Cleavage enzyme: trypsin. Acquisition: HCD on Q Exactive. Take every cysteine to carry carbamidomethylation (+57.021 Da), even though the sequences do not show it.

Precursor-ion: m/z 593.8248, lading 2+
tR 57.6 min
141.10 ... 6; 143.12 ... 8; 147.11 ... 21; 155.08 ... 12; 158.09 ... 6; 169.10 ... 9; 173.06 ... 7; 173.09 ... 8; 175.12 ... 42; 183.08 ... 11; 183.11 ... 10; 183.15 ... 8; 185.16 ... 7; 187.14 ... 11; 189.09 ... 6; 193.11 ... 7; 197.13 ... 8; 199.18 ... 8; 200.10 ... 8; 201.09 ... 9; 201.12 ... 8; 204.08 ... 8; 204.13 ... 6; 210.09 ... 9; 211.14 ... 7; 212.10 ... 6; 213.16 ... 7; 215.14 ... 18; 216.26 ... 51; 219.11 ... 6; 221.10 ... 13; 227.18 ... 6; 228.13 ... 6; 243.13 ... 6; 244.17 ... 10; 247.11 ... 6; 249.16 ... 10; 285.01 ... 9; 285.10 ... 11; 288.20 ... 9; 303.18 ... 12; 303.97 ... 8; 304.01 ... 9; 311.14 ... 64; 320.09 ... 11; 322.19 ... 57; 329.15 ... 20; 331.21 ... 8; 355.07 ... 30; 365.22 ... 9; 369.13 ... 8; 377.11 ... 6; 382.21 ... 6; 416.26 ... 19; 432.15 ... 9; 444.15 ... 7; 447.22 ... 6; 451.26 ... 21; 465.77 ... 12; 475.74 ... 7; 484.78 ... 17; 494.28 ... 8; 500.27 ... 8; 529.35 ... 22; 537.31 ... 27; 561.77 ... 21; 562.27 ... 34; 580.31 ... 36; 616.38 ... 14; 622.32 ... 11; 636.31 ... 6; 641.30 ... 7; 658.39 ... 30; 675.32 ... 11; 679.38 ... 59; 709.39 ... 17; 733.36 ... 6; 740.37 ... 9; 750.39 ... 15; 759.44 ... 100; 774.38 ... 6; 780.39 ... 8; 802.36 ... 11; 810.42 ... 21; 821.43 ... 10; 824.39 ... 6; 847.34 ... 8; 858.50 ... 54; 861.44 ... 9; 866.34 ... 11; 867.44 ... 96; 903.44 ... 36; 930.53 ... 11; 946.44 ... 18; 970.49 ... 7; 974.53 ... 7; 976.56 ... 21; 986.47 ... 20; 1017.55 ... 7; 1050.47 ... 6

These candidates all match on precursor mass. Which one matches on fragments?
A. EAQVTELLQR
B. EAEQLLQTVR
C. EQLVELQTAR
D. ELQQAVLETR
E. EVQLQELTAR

Final answer: A, EAQVTELLQR.

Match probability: 99%
Labelled peaks:
  158.09 y1-NH3
  173.09 a2
  175.12 y1
  183.08 b2-H2O
  201.09 b2
  303.18 y2
  311.14 b3-H2O
  329.15 b3
  416.26 y3
  484.78 y8-H2O++
  529.35 y4
  658.39 y5
  759.44 y6
  858.50 y7
  867.44 b8-NH3
Probably mixed in: DGM[+15.9949]GMVEYLR, 2+, precursor 593.77. Ions: b2 173.06, y2 288.20, b3 320.09, b4 377.11, y3 451.26, y4 580.31, y5 679.38, y6 810.42